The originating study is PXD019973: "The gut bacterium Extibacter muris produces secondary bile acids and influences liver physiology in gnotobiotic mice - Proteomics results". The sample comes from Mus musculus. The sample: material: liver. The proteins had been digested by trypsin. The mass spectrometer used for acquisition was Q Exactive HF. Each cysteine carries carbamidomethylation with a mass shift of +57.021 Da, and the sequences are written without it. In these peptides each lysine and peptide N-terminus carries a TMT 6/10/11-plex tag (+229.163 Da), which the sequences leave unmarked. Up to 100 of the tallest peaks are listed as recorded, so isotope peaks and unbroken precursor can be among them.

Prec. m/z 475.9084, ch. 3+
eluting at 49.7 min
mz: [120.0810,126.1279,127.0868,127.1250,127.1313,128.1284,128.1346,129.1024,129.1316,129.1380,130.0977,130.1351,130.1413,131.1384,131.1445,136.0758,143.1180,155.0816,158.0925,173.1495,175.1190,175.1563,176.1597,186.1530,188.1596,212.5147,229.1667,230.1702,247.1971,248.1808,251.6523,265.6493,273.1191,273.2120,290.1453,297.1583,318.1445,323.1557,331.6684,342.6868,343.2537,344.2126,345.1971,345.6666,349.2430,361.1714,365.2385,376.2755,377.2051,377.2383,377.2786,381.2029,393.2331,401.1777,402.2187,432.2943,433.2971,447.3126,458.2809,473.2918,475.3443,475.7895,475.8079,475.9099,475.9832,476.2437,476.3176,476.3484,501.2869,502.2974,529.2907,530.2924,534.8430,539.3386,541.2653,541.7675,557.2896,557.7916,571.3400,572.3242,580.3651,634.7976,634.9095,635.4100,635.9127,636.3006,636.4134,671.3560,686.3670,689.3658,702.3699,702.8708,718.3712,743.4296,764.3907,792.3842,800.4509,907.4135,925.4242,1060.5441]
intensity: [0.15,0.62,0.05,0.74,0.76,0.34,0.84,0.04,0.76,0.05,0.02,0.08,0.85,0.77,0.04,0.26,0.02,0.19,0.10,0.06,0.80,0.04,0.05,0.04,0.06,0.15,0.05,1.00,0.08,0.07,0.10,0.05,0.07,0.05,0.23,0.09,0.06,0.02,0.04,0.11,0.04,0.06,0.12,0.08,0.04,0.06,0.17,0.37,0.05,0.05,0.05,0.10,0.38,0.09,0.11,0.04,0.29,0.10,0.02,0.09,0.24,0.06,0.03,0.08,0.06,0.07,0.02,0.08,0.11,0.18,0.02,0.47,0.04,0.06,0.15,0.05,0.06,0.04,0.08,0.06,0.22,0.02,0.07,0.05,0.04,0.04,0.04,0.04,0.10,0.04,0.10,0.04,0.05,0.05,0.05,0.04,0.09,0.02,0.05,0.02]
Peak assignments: 175.1190 = y1 +R; 290.1453 = y2 +D; 541.2653 = y10++; 345.1971 = b1 +D; 402.2187 = b2 +G; 501.2869 = b3 +V; 572.3242 = b4 +A; 686.3670 = b5 +N; 158.0925 = y1-NH3; 273.1191 = y2-NH3; 473.2918 = a3; 475.9099 = prec+++; 230.1702 = whole tag; 126.1279 = tag reporter; 127.1250 = tag reporter; 127.1313 = tag reporter; 128.1284 = tag reporter; 128.1346 = tag reporter; 129.1316 = tag reporter; 129.1380 = tag reporter; 130.1351 = tag reporter; 130.1413 = tag reporter; 131.1384 = tag reporter; 131.1445 = tag reporter; 476.2437 = prec+++ 13C; 541.7675 = y10++ 13C
Leading candidate: DGVANVSIEDR plus a sodium ion in place of a proton (+21.982 Da), site not determined (confidence 0.90)
Source protein: Superoxide dismutase [Cu-Zn] (Sod1, P08228)
Position in protein: 93-103
Taxon: Mus musculus
Precursor neutral mass: 1424.703 Da